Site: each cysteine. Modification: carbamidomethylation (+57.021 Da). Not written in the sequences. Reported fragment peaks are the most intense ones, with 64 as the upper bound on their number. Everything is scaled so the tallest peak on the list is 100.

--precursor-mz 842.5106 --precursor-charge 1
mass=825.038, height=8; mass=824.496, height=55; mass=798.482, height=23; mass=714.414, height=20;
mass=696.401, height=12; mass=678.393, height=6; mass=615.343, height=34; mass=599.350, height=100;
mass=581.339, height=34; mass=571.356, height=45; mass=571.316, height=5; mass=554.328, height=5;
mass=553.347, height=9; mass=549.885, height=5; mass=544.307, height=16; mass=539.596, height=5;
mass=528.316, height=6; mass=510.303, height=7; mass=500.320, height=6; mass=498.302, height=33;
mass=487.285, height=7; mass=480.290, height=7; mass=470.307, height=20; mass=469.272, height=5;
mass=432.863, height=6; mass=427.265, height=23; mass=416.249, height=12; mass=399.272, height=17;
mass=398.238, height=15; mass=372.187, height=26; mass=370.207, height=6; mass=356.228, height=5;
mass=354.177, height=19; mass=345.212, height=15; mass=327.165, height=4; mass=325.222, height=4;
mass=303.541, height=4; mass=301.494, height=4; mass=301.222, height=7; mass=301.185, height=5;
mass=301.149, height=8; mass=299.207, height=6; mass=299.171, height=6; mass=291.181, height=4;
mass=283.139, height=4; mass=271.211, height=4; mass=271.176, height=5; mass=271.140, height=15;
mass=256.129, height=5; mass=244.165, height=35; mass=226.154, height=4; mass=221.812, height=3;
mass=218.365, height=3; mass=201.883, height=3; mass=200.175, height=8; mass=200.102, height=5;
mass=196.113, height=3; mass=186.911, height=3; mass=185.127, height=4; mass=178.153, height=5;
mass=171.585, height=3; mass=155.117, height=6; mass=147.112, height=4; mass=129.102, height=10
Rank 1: KVAGAATPK
Estimated probability: 99%
Molecular formula: C37H67N11O11
Matched intensity: 73%
Cleavages seen: 8 of 8
Protein match: Histone H1.3 (H1-3, P16402)
Position in protein: 141-149
Organism: Homo sapiens
Measured neutral mass: 841.503 Da
Marked peaks: y1-H2O 129.102, y1 147.112, int. AGA 200.102, a2 200.175, y2-H2O 226.154, y2 244.165, int. AGAA 271.140, a3 271.211, int. VAGA 299.171, b3 299.207, int. GAAT 301.149, y3 345.212, b4 356.228, y4-H2O 398.238, a5 399.272, y4 416.249, b5 427.265, y5-H2O 469.272, a6 470.307, b6-H2O 480.290, y5 487.285, b6 498.302, y6 544.307, a7 571.356, b7-H2O 581.339, b7 599.350, y7 615.343, b8-H2O 678.393, b8 696.401, y8 714.414, prec-H2O 824.496

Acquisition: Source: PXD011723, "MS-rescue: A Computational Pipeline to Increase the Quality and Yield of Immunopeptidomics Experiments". The sample was sourced from Homo sapiens. Detergent lysis, W6/32 anti-HLA class I immunoprecipitation, acid elution, reversed-phase prefractionation pooled into two fractions (odd/even), nano-UPLC-MS/MS on Orbitrap Fusion Lumos, unspecific cleavage, label-free. Experimental condition: strain: Jurkat; material: cells; health: T-cell acute lymphoblastic leukemia; treatment: lysis with Triton X-100; dose: 0.113% (w/v); detergent concentration: high relative to critical micelle concentration; extract: HLA class I immunoprecipitation (W6/32); fraction: pooled even fractions. Digestion protocol: none (no protease). The mass spectrometer used for acquisition was Orbitrap Fusion Lumos.